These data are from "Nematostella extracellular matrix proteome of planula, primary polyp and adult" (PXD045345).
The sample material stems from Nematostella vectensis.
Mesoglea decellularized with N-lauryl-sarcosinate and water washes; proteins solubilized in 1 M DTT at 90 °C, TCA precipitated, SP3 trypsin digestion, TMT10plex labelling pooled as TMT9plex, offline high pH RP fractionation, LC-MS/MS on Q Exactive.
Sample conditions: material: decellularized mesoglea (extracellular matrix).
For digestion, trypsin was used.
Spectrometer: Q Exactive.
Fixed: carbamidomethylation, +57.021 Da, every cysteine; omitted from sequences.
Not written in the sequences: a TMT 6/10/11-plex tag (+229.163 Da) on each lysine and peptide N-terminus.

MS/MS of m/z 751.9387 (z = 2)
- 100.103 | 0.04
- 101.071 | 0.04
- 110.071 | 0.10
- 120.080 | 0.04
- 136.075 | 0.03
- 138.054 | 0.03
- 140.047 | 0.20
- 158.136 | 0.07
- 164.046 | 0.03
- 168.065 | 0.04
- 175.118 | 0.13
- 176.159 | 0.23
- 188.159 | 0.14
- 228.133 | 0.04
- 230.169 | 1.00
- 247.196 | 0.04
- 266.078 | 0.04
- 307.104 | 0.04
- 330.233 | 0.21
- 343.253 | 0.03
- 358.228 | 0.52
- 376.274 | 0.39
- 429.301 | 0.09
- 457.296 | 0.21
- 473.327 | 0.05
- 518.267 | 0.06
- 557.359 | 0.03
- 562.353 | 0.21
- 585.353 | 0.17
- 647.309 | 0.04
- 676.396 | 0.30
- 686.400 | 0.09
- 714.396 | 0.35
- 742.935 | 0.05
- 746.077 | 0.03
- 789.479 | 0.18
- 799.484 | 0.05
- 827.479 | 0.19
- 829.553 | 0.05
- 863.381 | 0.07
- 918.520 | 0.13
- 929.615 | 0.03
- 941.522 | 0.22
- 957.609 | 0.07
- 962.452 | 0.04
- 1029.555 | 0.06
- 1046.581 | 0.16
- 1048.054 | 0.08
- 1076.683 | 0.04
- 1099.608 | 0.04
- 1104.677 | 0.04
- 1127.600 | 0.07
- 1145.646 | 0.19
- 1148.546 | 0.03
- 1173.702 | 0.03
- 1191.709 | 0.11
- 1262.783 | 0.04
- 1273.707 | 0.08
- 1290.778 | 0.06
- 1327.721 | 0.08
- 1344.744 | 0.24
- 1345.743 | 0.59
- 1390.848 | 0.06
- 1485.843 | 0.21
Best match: QVQEINWK [firm]
Modifications: only the fixed ones | Elemental formula: C63[13C]8H113N15[15N]2O18 | Mass error: -2.0 ppm | Share of listed intensity explained: 60% | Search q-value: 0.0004 | Observed mass: 1501.863 Da
Peak assignments:
376.274 y1
562.353 y2
676.396 y3
789.479 y4
918.520 y5
1046.581 y6
1145.646 y7
358.228 b1
457.296 b2
585.353 b3
714.396 b4
827.479 b5
941.522 b6
1127.600 b7
1029.555 y6-NH3
330.233 a1
429.301 a2
557.359 a3
686.400 a4
799.484 a5
1099.608 a7
742.935 p-H2O^2+
228.133 int(VQ)
101.071 Q immonium
230.169 tag ion